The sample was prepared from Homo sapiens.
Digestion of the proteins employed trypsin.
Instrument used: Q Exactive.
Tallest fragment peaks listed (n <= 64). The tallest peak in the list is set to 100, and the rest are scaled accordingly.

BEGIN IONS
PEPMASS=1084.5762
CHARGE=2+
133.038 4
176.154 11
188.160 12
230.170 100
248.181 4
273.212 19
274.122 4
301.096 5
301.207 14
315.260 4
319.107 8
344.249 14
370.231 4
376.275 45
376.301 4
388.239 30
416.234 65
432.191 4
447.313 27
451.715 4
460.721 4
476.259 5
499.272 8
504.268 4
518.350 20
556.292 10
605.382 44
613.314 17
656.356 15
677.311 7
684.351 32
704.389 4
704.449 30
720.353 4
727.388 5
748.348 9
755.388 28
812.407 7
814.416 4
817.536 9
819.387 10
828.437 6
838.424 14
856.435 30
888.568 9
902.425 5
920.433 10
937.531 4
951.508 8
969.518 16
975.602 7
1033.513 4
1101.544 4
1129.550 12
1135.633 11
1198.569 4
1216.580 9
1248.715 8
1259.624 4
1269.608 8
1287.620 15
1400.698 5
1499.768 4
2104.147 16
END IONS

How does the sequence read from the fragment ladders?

The precursor m/z of 1084.5762 at charge 2+ translates to a neutral mass of 2167.138 Da.

From the C-terminus, the y series, with water plus one proton (19.018) as its origin:
y1 376.275: +357.257 = K(+229.16)
y2 447.313: +71.038 = A
y3 518.350: +71.037 = A
y4 605.382: +87.032 = S
y5 704.449: +99.067 = V
y6 817.536: +113.087 = L/I
y7 888.568: +71.032 = A
y8 975.602: +87.034 = S
y9 1135.633: +160.031 = C(+57.02)
y10 1248.715: +113.082 = L/I
From the last y ion to the whole peptide (MH+): 919.43 = a gap, left open

With a proton (1.007) as the starting point, the b ladder from the N-terminus reads:
b1 301.207: +300.200 = A with the terminal +229.16
b2 416.234: +115.027 = D
b? 677.311: +261.077 = a gap that could be C(+57.02) + T, or M(+15.99) + N
b? 748.348: +71.037 = A
b? 819.387: +71.039 = A
b? 920.433: +101.046 = T
b? 1033.513: +113.080 = L/I

These steps get as far as [TMT6plex]-AD<261.077>AATLC[Carbamidomethyl]SALVSAAK[TMT6plex], leaving the gaps open. Each L may be isoleucine.

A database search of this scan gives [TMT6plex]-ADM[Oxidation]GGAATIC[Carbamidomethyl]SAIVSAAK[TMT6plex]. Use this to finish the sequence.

261.077: M[Oxidation]GG, 261.078 by calculation
Its calculated mass is 2167.138 Da, and the precursor gives 2167.138.

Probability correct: 99%
Peak labels: whole tag at 230.17 | a1 at 273.21 | internal IC[Carbamidomethyl] at 274.12 | internal C[Carbamidomethyl]SA-H2O at 301.10 | b1 at 301.21 | internal C[Carbamidomethyl]SA at 319.11 | y1 at 376.28 | a2 at 388.24 | b2 at 416.23 | internal IC[Carbamidomethyl]SA at 432.19 | y2 at 447.31 | b3-CH4SO at 499.27 | y3 at 518.35 | b4-CH4SO at 556.29 | y4 at 605.38 | b5-CH4SO at 613.31 | b5 at 677.31 | b6-CH4SO at 684.35 | y5 at 704.45 | a6 at 720.35 | b6 at 748.35 | b7-CH4SO at 755.39 | y6 at 817.54 | b7 at 819.39 | b8-CH4SO at 856.44 | y7 at 888.57 | b8-H2O at 902.43 | b8 at 920.43 | b9-CH4SO at 969.52 | y8 at 975.60 | b9 at 1033.51 | b10-CH4SO at 1129.55 | y9 at 1135.63 | b11-CH4SO at 1216.58 | y10 at 1248.72 | b12-CH4SO at 1287.62 | b13-CH4SO at 1400.70 | b14-CH4SO at 1499.77